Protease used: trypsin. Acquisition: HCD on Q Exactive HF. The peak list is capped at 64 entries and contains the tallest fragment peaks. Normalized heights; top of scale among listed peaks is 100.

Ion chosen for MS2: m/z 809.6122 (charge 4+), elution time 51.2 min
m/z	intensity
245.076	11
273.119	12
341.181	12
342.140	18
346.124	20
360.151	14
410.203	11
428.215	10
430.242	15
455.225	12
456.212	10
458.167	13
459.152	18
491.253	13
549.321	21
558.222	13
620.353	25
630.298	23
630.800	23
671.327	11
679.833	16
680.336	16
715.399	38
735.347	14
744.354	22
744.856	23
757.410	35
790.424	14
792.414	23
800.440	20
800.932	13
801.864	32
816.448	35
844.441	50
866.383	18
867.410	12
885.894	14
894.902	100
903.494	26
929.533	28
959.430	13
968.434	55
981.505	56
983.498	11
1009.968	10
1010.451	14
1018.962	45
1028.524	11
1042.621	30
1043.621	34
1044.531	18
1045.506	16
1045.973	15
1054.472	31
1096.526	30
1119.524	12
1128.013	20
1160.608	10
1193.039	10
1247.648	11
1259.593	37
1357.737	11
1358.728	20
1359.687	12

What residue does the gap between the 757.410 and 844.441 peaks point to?
Peak-to-peak difference 87.031; matches serine (S), residue mass 87.032.

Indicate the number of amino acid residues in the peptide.
A total of 29 residues.

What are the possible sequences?
1. SANSLYSEEFATFGEDEVYDHSHAGGFIR, probability 0.99

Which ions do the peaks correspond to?
y16++ (894.902); y9+ (981.505); y17++ (968.434); y8+ (844.441); y18++ (1018.962); y11+ (1259.593); y7+ (757.410); y14++ (801.864); y19++ (1054.472); y10+ (1096.526); y6+ (620.353); y11++ 13C (630.800); y11++ (630.298); y13++ 13C (744.856); y13++ (744.354); y5+ (549.321); SEE internal (346.124); y20++ (1128.013); y15++ (866.383); b4-H2O+ (342.140); y12++ 13C (680.336); y12++ (679.833); y19-NH3++ (1045.973); b4+ (360.151); y16-H2O++ (885.894); y18-NH3++ (1010.451); y13-H2O++ (735.347); y9++ (491.253); y25+++ (959.430); b3+ (273.119); b5-H2O+ (455.225); ED internal (245.076); y12-NH3++ (671.327); b5-NH3+ (456.212)

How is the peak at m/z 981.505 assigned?
The signal at m/z 981.505 corresponds to y9+, namely the last 9 residues (HSHAGGFIR), charge 1+.

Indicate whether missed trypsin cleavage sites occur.
No site was missed.

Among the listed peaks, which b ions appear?
b3 and b4.